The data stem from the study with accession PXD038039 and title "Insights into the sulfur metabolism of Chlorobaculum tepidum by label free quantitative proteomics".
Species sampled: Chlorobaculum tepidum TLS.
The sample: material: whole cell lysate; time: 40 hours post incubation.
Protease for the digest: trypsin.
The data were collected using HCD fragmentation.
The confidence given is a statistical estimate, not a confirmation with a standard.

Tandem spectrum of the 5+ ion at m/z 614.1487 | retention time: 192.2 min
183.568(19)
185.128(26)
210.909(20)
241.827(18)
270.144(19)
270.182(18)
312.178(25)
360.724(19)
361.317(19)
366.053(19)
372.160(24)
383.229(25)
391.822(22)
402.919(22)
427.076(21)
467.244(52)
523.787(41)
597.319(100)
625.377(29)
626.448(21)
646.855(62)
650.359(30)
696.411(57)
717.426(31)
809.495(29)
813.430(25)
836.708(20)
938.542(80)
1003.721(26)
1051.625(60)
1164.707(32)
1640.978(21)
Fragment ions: 312.178 y2 +HR, 625.377 y5 +SLL, 696.411 y6 +A, 809.495 y7 +L, 938.542 y8 +E, 1051.625 y9 +L, 1164.707 y10 +L, 717.426 y13++ +PTA, 185.128 b2 +LA, 650.359 b6, 467.244 b9++ +PDA, 523.787 b10++ +L, 597.319 b11++ +F, 646.855 b12++ +V, 270.144 int APT, 383.229 int PTAL
ID: LAAKEHPDALFVVGNAPTALLELASLLHR - 99%
PTMs: none
Molecular formula: C140H228N38O39
Theoretical neutral mass: 3065.7026 Da
Matched intensity: 68%
Bonds covered: 14 of 28
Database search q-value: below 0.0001
Protein match: Precorrin-3B C17-methyltransferase/precorrin-8X methylmutase (cbiCH, Q8KFE0)
Location: 382-410
Species: Chlorobaculum tepidum
Observed mass: 3065.707 Da